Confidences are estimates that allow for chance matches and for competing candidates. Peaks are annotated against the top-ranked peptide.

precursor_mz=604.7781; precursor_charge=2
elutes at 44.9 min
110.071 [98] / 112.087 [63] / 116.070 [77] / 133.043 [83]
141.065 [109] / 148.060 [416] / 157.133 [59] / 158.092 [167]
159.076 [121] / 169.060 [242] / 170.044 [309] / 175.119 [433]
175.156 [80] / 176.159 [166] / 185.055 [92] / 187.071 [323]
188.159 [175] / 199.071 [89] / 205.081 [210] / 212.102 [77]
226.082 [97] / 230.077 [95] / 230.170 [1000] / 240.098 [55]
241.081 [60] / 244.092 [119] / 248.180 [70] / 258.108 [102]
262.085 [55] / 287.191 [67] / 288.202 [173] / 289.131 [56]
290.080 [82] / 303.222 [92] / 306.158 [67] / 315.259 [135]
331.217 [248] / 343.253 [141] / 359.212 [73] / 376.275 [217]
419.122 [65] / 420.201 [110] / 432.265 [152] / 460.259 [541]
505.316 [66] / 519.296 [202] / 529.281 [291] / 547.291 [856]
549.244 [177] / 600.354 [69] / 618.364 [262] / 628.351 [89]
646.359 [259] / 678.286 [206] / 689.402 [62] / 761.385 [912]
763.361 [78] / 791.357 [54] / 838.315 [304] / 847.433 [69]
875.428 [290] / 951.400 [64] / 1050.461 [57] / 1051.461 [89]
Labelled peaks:
m/z 148.06: y1+ +E
m/z 205.08: y2+ +G
m/z 331.22: b1+ +(tmt)-T
m/z 460.26: b2+ +E
m/z 547.29: b3+ +S
m/z 646.36: b4+ +V
m/z 761.39: b5+ +D
m/z 875.43: b6+ +N
m/z 187.07: y2-H2O+
m/z 529.28: b3-H2O+
m/z 628.35: b4-H2O+
m/z 303.22: a1+
m/z 432.27: a2+
m/z 519.30: a3+
m/z 618.36: a4+
m/z 847.43: a6+
m/z 226.08: NE-H2O internal
m/z 230.08: DN internal
m/z 244.09: NE internal
m/z 230.17: cleaved tag
Peptide: (tmt)-TESVDNEGE (99%)
Modifications: a TMT 6/10/11-plex tag on the N-terminus; Calculated mass: 1207.5407 Da; Precursor mass error: +0.8 ppm; Share of listed intensity explained: 56%; Bond coverage: 8 of 8; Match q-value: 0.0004; Source protein: High mobility group nucleosome-binding domain-containing protein 3 (HMGN3, Q15651); Protein positions: 91-99; Neutral mass: 1207.542 Da; Order taken from the database: none

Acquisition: The sample was prepared from Homo sapiens. The sample: strain: KKU-100; material: biliary tract cancer cells; extract: whole proteome. Digestion was done with trypsin. Data were collected on Q Exactive.